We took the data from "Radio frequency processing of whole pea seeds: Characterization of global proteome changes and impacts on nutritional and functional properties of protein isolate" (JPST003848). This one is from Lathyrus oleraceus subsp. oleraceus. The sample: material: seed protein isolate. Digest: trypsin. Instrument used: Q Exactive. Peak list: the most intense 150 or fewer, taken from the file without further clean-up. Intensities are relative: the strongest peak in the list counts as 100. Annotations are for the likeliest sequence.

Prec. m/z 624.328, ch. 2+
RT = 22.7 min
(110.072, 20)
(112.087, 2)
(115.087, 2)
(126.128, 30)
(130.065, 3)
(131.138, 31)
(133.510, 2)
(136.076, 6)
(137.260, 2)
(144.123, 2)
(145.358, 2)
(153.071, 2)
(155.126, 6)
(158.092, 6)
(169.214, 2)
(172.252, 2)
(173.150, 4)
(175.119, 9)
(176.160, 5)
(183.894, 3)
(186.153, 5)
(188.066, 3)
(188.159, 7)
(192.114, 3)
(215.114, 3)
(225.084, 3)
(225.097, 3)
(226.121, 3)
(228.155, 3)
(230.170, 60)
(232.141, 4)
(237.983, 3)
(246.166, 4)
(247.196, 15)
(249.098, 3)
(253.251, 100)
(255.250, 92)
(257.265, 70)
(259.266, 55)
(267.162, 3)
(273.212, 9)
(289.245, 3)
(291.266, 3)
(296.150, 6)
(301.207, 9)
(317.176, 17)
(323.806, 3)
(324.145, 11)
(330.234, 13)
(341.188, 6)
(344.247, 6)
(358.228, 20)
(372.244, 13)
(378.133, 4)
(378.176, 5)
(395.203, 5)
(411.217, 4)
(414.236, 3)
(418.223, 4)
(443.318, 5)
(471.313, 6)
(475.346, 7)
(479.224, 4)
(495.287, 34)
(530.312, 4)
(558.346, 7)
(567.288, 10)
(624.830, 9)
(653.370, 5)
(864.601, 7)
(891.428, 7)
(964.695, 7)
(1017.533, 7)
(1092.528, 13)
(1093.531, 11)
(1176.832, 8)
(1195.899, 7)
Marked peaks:
* 175.119 = y1
* 232.141 = y2
* 395.203 = y3
* 567.288 = y5
* 358.228 = b1
* 495.287 = b2
* 158.092 = y1-17
* 215.114 = y2-17
* 378.176 = y3-17
* 479.224 = y4-17
* 418.223 = b5-18^2+
* 330.234 = a1
* 653.370 = a3
* 110.072 = imm(H)
* 112.087 = imm(R-17)
* 136.076 = imm(Y)
* 230.170 = tag ion
* 126.128 = reporter ion
* 131.138 = reporter ion
Best candidate: [TMT6plex]-QHWATYGR
Estimated probability: 0.98
Modifications: a TMT 6/10/11-plex tag on the N-terminus
Elemental formula: C54[13C]4H83N16[15N]O14
Explained intensity: 31%
Bond coverage: 6 of 7
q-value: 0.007
Measured neutral mass: 1246.641 Da